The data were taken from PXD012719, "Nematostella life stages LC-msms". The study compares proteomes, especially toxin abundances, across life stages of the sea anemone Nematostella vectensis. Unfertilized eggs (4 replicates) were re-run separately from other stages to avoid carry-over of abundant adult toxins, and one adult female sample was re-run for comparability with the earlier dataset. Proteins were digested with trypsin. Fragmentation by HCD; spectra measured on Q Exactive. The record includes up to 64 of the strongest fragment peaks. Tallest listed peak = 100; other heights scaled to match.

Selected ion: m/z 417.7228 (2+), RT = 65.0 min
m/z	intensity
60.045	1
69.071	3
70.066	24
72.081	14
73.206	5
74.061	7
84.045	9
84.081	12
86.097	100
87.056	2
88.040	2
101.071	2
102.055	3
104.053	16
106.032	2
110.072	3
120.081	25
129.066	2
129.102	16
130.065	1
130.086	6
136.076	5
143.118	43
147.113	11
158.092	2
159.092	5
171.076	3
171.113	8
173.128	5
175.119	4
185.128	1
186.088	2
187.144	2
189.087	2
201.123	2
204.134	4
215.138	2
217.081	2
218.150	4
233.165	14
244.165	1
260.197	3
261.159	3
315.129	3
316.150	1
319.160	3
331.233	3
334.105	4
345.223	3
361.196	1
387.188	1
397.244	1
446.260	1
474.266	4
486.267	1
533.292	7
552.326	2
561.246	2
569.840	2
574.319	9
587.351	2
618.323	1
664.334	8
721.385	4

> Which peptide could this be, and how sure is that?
{"GLMSDLAK": "confident, 99%"}

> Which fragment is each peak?
imm(S)	60.045
imm(K-NH3)	84.081
imm(L/I)	86.097
imm(D)	88.040
imm(M)	104.053
y(1)-H2O+	129.102
y(1)-NH3+	130.086
a(2)+	143.118
y(1)+	147.113
b(2)+	171.113
internal LA	185.128
y(2)-NH3+	201.123
y(2)+	218.150
internal SDL	316.150
y(3)+	331.233
internal MSD	334.105
internal SDLA	387.188
y(4)+	446.260
y(5)+	533.292
y(6)+	664.334
Likely co-fragmented peptide: INRPAIIEGLR (3+, m/z 417.92): y(1)+ 175.119, y(3)+ 345.223, y(4)+ 474.266, b(5)+ 552.326, y(5)+ 587.351